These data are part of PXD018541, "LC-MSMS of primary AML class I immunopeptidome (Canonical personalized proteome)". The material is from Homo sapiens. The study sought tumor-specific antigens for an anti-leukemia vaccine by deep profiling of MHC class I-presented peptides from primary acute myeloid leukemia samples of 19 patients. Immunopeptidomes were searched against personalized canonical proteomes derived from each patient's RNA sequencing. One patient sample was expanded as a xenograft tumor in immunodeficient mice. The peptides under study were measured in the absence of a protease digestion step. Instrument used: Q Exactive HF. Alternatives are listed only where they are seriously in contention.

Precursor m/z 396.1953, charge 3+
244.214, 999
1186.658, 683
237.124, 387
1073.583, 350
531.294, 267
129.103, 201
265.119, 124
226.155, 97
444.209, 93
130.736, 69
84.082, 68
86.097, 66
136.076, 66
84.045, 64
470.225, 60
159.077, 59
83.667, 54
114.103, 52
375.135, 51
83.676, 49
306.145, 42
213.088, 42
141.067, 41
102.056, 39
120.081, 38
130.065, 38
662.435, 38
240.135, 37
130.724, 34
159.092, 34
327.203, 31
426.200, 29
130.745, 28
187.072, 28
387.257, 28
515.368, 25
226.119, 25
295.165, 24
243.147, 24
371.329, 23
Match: GEKEPDPKTW
Confidence in the match: high, 90%
Close rivals: none
Mods: none
Formula: C53H79N13O18
Mass error: -2.1 ppm
Backbone bonds with an ion: 4 of 9
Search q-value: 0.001
Taxon: Homo sapiens
Neutral mass: 1185.564 Da
Explained peaks:
E-H2O immonium: 84.045
K-NH3 immonium: 84.082
E immonium: 102.056
a2: 159.077
W immonium: 159.092
b2: 187.072
y2: 306.145
b4-H2O: 426.200
b4: 444.209
y4: 531.294